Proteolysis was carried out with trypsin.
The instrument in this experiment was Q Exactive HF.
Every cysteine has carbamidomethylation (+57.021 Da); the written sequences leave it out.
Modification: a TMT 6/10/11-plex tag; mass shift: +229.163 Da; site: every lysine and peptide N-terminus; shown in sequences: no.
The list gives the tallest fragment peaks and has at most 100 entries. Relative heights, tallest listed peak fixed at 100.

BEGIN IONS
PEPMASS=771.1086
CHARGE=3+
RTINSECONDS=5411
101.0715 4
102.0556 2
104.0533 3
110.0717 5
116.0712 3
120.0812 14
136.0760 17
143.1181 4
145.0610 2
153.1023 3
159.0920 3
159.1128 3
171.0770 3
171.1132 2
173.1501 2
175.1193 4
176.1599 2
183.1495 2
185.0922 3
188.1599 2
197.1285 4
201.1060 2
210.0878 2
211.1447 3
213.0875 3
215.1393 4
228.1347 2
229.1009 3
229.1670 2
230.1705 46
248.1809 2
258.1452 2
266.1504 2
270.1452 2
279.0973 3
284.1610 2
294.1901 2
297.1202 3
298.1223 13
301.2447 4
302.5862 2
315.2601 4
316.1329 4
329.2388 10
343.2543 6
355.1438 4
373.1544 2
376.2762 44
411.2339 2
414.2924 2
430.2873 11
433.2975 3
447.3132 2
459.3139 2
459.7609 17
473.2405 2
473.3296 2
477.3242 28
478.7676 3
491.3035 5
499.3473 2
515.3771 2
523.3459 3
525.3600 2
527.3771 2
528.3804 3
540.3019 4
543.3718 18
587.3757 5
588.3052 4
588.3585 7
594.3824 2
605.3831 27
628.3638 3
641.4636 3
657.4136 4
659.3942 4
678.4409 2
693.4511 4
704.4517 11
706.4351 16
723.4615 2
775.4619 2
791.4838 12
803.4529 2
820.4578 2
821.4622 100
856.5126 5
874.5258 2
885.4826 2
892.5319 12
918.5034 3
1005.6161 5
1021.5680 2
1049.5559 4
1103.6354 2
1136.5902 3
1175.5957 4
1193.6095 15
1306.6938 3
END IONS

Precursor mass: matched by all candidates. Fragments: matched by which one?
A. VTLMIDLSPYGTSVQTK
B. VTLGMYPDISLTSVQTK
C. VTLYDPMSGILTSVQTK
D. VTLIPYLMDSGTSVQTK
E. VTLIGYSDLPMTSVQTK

C, namely VTLYDPMSGILTSVQTK.

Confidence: 99%
Marked peaks:
821.4622 → b(5)
230.1705 → cleaved tag
376.2762 → y(1)
477.3242 → y(2)
605.3831 → y(3)
543.3718 → b(3)
136.0760 → immonium Y
706.4351 → b(4)
1193.6095 → b(9)
298.1223 → int(PMS-H2O)
892.5319 → y(6)
791.4838 → y(5)
430.2873 → b(2)
704.4517 → y(4)
329.2388 → b(1)
588.3585 → y(9) 2+
587.3757 → y(3)-H2O
1005.6161 → y(7)
301.2447 → a(1)
1049.5559 → b(7)
316.1329 → int(PMS)
215.1393 → int(TL)
101.0715 → immonium Q
1175.5957 → b(9)-H2O
197.1285 → int(TL-H2O)
143.1181 → int(GI-CO)
229.1009 → int(PM)
279.0973 → int(YD)
185.0922 → int(DP-CO)
1136.5902 → b(8)
1306.6938 → b(10)
104.0533 → immonium M
213.0875 → int(DP)
294.1901 → y(3)-H2O 2+
201.1060 → int(PM-CO)
874.5258 → y(6)-H2O
258.1452 → int(SGI)
515.3771 → a(3)
459.3139 → y(2)-H2O
678.4409 → a(4)
525.3600 → b(3)-H2O
1021.5680 → a(7)
171.1132 → int(GI)
228.1347 → int(VQ)
373.1544 → int(PMSG)
145.0610 → int(SG)